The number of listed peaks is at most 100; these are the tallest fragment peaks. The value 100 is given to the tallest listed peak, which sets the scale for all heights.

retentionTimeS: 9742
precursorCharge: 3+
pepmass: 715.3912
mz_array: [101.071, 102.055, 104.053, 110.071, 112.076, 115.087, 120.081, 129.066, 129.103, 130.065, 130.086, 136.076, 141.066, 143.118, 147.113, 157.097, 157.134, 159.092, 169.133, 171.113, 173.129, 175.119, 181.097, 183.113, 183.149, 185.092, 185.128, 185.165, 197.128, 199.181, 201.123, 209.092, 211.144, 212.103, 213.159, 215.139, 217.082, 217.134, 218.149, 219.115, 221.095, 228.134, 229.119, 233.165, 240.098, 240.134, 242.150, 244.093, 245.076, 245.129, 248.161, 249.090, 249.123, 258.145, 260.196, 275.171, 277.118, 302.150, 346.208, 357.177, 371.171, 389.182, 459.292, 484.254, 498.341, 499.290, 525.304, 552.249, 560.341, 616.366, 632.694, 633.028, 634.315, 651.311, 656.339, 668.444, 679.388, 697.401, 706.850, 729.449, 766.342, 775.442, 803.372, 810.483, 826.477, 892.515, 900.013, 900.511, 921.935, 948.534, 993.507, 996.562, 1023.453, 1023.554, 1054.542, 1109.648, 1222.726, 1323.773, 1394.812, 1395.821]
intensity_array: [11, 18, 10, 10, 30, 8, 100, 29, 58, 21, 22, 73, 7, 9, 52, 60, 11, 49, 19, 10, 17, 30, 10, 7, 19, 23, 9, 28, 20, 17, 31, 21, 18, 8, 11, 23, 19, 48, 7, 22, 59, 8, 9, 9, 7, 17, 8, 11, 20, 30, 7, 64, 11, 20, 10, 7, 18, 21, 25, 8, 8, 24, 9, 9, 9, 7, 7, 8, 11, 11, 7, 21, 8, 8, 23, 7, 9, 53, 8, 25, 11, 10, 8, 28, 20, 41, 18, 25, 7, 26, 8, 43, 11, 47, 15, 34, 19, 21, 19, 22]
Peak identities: 147.11 (y1), 275.17 (y2), 346.21 (y3), 459.29 (y4), 560.34 (y5), 697.40 (y6), 810.48 (y7), 996.56 (y8), 1109.65 (y9), 1222.73 (y10), 1323.77 (y11), 1394.81 (y12), 826.48 (y15²⁺), 900.01 (y16²⁺), 948.53 (y17²⁺), 632.69 (y17³⁺), 249.09 (b2), 129.10 (y1-H2O), 130.09 (y1-NH3), 258.15 (y2-NH3), 679.39 (y6-H2O), 185.09 (b2-CH4SO), 803.37 (b8-H2O), 221.10 (a2), 302.15 (int. PFG), 389.18 (int. PFGS), 101.07 (Imm-Q), 104.05 (Imm-M), 110.07 (Imm-H), 120.08 (Imm-F), 159.09 (Imm-W), 900.51 (y16²⁺+i), 1395.82 (y12+i)
Match: M[Oxidation]TPFGSLATLLWLHTLAQK [99%]
Mods: oxidation on M1
Elemental formula: C100H158N24O26S
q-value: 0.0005
Observed mass: 2143.152 Da
Order taken from the database: M1-T2, G5-L7

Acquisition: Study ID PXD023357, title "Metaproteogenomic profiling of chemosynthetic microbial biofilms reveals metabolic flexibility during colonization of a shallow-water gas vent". Experimental condition: organism: microbial mat metagenome (Epsilon- and Gammaproteobacteria); material: filamentous microbial biofilm; setting: shallow-water marine gas vent, about 3 m depth; extract: total protein, Laemmli buffer and urea, in-gel trypsin digest; method: label-free nanoLC-MS/MS, C18, Q Exactive HF, data-dependent acquisition. Cleaved with trypsin.